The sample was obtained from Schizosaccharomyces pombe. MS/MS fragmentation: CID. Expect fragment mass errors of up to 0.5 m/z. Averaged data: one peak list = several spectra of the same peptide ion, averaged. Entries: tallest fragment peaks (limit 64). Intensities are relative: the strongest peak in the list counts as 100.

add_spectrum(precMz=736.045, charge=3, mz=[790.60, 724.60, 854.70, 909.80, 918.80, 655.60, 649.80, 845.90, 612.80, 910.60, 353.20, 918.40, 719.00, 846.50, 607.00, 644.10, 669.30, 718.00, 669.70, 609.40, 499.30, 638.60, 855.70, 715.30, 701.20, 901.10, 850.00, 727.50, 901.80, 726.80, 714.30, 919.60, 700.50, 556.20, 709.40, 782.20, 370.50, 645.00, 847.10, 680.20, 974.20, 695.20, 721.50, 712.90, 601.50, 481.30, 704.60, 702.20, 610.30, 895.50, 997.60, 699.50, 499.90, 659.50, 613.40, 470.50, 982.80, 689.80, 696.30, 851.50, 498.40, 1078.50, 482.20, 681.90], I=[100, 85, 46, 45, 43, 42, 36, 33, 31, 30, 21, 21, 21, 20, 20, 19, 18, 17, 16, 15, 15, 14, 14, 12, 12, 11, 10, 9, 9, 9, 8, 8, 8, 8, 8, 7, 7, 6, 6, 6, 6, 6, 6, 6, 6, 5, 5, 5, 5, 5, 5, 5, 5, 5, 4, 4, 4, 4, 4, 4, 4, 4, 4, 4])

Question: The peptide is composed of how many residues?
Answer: 19 residues long.

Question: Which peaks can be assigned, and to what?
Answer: 997.60 y9+; 669.30 y12++; 790.60 y14++; 854.70 y15++; 918.80 y16++; 982.80 y17++; 655.60 y17+++; 353.20 b3-H2O+; 481.30 b4-H2O+; 609.40 b5-H2O+; 851.50 b7-H2O+; 1078.50 b9-H2O+; 499.30 b4+ or y9++; 612.80 y11++ or y16+++

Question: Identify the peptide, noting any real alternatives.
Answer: ELQQQNQNLLSAVHELADR
Match confidence: confident
Other contenders: -

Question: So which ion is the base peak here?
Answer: What appears at m/z 790.60 is y14++, namely the last 14 residues (NQNLLSAVHELADR), charge 2+.

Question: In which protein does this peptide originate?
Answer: Nucleoporin nup211 (nup211, O74424), residues 565 to 583.

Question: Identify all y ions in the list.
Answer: y9, y12, y14, y15, y16 and y17.